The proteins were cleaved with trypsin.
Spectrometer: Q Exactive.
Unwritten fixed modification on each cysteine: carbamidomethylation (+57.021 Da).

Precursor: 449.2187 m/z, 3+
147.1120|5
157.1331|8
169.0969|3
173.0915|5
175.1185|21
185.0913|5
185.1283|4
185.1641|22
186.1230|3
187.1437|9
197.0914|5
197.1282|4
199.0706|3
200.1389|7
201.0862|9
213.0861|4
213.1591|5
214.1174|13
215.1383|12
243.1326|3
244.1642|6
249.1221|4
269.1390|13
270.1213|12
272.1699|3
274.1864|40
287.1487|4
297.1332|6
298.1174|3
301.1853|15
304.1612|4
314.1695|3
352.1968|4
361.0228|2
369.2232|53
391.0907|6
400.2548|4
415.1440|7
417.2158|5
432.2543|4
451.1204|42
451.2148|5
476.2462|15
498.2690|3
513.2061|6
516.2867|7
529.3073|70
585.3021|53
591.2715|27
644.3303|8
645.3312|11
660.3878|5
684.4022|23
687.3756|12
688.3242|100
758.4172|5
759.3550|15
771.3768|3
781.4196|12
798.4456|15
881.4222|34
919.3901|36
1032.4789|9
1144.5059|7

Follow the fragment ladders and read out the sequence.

Precursor at m/z 449.2187 and 3+, hence neutral mass 1344.634 Da.

y ladder, starting at 19.018 for water plus a proton, read from the C-terminus:
y1 175.1185: +156.1007 = R
y2 304.1612: +129.0427 = E
y3 432.2543: +128.0931 = K
y4 529.3073: +97.0530 = P
y5 644.3303: +115.0230 = D
y6 759.3550: +115.0247 = D
y7 919.3901: +160.0351 = C(+57.02)
y8 1032.4789: +113.0888 = L/I
From the final y ion to the whole peptide (MH+): 313.16 = a gap, not read here

The b ladder begins at 1.007 (a proton) and is read from the N-terminus:
b2 185.1283: +184.1210 = a gap that may be A + L/I (this step gives no order)
b3 314.1695: +129.0412 = E

From these steps alone: [gap 184.1210]ELCDDPKER. Any L could be I.

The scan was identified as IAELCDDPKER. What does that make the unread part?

IA accounts for the 184.1210 gap (calc. 184.121).
Peptide mass: 1344.634 Da (calculated).

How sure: 0.99
Ion assignments: y1 175.1185, y2 304.1612, y3 432.2543, y4 529.3073, y5 644.3303, y6 759.3550, y7 919.3901, y8 1032.4789, b2 185.1283, b3 314.1695, a2 157.1331, int. CDD 391.0907